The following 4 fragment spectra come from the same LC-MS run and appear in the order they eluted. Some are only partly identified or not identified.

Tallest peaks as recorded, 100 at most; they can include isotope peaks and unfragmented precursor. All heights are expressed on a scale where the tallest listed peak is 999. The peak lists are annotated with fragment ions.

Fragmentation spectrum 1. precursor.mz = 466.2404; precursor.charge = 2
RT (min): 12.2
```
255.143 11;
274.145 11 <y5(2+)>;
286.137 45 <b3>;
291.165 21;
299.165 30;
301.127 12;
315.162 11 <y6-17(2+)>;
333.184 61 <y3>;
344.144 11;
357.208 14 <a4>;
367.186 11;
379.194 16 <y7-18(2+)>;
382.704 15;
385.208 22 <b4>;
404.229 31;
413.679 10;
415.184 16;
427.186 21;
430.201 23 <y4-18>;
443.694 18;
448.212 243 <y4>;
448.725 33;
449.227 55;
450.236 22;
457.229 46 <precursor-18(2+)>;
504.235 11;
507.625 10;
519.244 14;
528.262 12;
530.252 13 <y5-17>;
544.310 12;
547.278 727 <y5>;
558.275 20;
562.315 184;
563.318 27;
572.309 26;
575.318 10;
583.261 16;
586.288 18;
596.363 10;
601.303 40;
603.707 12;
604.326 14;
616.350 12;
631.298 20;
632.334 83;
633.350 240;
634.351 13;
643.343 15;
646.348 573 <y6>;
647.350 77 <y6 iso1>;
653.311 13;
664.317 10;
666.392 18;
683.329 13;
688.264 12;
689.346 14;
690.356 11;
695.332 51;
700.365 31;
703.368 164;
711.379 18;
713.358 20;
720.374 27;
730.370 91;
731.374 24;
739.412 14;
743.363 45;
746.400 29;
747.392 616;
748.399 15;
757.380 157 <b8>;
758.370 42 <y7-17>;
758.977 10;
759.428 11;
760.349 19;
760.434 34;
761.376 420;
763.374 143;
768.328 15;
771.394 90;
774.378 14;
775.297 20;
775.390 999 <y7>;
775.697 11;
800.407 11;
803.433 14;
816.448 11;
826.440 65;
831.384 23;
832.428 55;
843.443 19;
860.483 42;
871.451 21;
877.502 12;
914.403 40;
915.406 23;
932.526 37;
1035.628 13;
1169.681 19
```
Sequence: GVEVVDASR
Confidence in the match: fairly confident
Elemental formula: C38H66N12O15 | Calculated monoisotopic mass: 930.4771 Da | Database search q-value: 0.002

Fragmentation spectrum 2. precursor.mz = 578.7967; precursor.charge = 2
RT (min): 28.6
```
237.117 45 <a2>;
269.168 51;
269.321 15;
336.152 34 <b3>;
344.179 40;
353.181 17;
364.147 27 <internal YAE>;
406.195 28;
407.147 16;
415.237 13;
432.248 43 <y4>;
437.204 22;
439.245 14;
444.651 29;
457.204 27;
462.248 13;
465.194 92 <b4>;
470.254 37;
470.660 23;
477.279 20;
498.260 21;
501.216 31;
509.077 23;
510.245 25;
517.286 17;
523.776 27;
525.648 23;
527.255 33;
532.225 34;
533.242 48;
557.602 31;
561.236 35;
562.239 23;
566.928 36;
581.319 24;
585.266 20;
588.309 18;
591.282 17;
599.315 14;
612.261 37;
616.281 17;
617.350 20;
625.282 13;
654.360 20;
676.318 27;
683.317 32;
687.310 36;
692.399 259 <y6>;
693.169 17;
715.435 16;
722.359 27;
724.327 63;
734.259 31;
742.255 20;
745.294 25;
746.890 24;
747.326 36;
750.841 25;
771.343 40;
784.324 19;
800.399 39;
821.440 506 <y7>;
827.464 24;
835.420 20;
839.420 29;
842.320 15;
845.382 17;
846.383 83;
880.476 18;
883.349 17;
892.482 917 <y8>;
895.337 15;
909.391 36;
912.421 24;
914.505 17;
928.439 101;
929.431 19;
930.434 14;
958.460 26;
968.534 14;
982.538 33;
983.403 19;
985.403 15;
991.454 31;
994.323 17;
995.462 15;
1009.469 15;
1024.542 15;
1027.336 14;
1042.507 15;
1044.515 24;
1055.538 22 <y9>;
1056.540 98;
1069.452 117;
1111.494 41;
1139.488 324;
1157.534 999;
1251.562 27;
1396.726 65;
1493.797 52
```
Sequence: TYAEIFTGVR
Confidence in the match: leaning

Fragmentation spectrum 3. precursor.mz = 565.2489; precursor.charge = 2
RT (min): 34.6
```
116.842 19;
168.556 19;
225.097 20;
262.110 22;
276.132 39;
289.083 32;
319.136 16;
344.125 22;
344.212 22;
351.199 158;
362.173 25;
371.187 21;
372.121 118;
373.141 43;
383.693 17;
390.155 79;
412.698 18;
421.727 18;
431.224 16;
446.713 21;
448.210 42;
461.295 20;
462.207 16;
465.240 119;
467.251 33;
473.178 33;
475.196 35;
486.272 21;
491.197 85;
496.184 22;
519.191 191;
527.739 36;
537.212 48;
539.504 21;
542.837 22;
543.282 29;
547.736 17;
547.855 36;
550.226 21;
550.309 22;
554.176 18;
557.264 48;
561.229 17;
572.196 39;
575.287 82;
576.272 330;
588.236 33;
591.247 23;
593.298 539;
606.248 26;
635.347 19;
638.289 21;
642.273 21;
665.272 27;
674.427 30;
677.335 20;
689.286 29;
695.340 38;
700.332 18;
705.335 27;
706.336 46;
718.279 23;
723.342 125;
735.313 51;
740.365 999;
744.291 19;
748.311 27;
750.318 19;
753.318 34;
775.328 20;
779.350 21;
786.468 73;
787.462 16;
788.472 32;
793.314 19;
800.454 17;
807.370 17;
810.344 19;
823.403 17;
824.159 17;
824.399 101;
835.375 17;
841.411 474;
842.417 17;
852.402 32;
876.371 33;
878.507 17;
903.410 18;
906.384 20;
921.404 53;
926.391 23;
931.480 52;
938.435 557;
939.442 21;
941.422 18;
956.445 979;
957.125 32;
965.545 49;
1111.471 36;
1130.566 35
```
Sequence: no reliable match

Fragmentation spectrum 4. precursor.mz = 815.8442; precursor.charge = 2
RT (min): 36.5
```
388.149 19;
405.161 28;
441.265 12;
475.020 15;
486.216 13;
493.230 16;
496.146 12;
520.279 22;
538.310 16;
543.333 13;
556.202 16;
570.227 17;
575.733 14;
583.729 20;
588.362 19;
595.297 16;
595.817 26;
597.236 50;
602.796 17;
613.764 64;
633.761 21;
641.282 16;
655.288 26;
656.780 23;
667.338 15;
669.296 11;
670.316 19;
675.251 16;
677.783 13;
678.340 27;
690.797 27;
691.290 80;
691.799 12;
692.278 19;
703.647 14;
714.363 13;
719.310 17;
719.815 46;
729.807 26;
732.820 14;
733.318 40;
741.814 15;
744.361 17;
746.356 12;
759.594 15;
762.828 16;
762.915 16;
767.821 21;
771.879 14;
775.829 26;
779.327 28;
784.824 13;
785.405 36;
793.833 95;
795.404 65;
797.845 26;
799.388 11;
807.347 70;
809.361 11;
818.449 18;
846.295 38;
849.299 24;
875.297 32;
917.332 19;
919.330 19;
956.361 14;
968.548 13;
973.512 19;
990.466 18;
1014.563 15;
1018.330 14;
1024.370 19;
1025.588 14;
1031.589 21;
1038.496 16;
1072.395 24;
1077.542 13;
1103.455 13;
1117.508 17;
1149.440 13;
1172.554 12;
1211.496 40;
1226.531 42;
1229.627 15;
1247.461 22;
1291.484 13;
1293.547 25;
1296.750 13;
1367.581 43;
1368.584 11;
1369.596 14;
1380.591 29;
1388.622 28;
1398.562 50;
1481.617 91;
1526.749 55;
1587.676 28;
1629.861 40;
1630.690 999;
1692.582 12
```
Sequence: unassigned

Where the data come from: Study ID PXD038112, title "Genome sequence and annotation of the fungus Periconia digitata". Species: Periconia digitata. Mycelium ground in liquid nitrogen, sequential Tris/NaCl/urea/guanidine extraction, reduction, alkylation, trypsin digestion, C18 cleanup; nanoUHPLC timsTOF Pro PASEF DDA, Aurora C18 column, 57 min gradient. The sample: strain: Y3 (CNCM I-4278); material: mycelium. Proteins were proteolysed with trypsin. The mass spectrometer was timsTOF Pro.